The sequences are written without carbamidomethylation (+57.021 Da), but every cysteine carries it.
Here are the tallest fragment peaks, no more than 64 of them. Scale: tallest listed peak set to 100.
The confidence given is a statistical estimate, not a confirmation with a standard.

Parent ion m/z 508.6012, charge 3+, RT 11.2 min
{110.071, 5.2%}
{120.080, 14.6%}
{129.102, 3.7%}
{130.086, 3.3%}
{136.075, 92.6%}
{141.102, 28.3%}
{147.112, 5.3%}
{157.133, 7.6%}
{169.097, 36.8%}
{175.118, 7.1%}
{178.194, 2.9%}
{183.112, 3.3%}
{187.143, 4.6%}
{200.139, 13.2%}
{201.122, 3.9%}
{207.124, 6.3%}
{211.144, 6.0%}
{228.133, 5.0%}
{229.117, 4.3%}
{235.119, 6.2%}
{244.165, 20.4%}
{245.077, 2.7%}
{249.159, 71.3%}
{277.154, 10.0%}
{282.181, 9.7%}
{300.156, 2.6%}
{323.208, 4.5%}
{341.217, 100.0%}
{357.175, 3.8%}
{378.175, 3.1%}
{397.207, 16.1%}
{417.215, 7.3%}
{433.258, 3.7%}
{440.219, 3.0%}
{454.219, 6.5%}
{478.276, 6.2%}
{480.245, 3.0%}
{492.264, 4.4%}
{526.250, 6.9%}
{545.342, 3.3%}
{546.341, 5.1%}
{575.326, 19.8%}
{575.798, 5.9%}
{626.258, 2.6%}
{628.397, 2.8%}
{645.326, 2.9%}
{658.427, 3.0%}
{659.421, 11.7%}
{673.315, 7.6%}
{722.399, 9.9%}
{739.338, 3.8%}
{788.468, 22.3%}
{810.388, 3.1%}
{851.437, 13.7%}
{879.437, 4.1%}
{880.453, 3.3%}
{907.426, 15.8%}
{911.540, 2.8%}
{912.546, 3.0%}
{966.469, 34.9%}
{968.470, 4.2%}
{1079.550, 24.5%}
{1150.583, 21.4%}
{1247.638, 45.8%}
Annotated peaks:
147.112: y1
244.165: y2
341.217: y3
478.276: y4
575.326: y5
722.399: y6
851.437: y7
966.469: y8
1079.550: y9
1150.583: y10
575.798: y10 2+
1247.638: y11
277.154: b2
129.102: y1-H2O
130.086: y1-NH3
323.208: y3-H2O
417.215: y7-H2O 2+
249.159: a2
141.102: int. PA-CO
169.097: int. PA
201.122: int. LD-CO
207.124: int. PH-CO
211.144: int. LP
229.117: int. LD
235.119: int. PH
245.077: int. DE
282.181: int. LPA
300.156: int. ALD
397.207: int. PALD
526.250: int. PALDE
673.315: int. PALDEF
110.071: immonium H
120.080: immonium F
136.075: immonium Y
Ranking:
- YLPALDEFPHPPK, probability 0.99
Molecular formula: C74H106N16O19
Mass error: -0.2 ppm
Explained intensity: 80%
Bonds covered: 11 of 12
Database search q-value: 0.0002
Residues whose order the peaks leave open: Y1-L2

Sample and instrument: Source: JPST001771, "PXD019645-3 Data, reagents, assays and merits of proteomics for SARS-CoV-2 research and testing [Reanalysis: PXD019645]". Recorded for this sample: material: cells. Protease: trypsin. Instrument: Orbitrap Fusion Lumos.